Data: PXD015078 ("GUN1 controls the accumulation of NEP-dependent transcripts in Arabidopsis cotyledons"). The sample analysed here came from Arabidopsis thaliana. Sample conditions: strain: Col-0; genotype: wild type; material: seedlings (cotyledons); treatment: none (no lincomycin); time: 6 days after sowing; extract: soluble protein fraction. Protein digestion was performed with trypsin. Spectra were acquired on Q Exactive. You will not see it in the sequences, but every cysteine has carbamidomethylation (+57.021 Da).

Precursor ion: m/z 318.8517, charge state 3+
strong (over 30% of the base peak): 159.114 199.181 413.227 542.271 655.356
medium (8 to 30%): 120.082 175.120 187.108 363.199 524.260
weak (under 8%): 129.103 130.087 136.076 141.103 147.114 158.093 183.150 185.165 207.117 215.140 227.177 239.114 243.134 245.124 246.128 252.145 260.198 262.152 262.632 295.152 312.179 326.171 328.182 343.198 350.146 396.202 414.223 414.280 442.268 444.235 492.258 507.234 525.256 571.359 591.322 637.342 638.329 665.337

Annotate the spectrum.
158.093 y(1)-17, 159.114 a(2), 175.120 y(1), 187.108 b(2), 199.181 int. LL-28, 207.117 y(3)^2+, 215.140 int. LE-28, 227.177 int. LL, 239.114 int. TH, 243.134 int. LE, 262.632 y(4)-18^2+, 295.152 y(2)-17, 312.179 y(2), 328.182 y(5)^2+, 396.202 y(3)-17, 413.227 y(3), 524.260 y(4)-18, 542.271 y(4), 637.342 y(5)-18, 638.329 y(5)-17, 655.356 y(5)

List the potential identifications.
SVLLETHR
P(correct): 99%

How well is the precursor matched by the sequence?
Compared with the calculated m/z (318.8504), the error amounts to +4.0 ppm.

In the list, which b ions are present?
b2.